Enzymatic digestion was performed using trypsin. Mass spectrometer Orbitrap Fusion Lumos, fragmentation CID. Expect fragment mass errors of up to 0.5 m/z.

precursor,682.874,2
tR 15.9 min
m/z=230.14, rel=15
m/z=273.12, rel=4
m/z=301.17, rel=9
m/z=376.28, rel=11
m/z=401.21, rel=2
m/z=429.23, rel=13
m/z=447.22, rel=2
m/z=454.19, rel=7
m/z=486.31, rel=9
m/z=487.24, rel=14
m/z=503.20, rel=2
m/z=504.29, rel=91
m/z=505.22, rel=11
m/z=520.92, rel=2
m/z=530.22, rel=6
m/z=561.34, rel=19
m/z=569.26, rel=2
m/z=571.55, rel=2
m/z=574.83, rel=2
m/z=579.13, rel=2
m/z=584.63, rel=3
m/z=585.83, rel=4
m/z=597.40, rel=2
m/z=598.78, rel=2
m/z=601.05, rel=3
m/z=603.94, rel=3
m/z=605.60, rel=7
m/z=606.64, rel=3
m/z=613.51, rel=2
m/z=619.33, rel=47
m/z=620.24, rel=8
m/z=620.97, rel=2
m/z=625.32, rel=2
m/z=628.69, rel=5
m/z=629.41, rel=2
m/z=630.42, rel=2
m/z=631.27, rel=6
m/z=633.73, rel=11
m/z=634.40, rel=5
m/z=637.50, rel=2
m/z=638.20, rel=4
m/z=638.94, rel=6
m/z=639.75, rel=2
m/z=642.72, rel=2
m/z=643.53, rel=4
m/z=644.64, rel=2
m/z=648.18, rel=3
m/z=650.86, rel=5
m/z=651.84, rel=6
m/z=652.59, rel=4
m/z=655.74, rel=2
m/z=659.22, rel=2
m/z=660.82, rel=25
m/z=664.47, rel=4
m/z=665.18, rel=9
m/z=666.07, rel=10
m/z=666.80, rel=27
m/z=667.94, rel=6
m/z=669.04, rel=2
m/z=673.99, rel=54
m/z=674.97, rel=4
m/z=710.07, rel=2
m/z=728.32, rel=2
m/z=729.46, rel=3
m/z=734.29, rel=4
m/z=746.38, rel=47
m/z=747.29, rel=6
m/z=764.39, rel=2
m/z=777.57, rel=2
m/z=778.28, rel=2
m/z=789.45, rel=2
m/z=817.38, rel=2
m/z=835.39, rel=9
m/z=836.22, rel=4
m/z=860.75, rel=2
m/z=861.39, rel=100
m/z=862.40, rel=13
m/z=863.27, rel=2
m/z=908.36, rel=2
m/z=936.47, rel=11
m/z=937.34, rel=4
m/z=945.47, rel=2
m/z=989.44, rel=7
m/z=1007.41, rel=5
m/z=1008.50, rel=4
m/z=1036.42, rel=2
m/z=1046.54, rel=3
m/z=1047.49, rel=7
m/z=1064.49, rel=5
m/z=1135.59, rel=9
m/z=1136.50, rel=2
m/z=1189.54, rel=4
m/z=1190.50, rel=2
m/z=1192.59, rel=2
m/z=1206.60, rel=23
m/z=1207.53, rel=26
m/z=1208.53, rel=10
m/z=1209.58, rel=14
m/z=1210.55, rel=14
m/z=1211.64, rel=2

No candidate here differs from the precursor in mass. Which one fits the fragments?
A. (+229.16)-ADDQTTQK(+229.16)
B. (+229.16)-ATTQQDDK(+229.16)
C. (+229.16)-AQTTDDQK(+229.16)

Option C: (+229.16)-AQTTDDQK(+229.16). Counting the matched b and y ions gives 8 for A, 9 for B and 14 for C.

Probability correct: 0.99
Assigned peaks: {"376.28": "y(1)", "504.29": "y(2)", "619.33": "y(3)", "734.29": "y(4)", "835.39": "y(5)", "936.47": "y(6)", "1064.49": "y(7)", "301.17": "b(1)", "429.23": "b(2)", "530.22": "b(3)", "631.27": "b(4)", "746.38": "b(5)", "861.39": "b(6)", "989.44": "b(7)", "486.31": "y(2)-H2O", "487.24": "y(2)-NH3", "817.38": "y(5)-H2O", "1046.54": "y(7)-H2O", "1047.49": "y(7)-NH3", "728.32": "b(5)-H2O", "273.12": "a(1)", "401.21": "a(2)", "673.99": "precursor-H2O 2+", "505.22": "y(2) iso1", "620.24": "y(3) iso1", "747.29": "b(5) iso1", "836.22": "y(5) iso1", "862.40": "b(6) iso1", "937.34": "y(6) iso1"}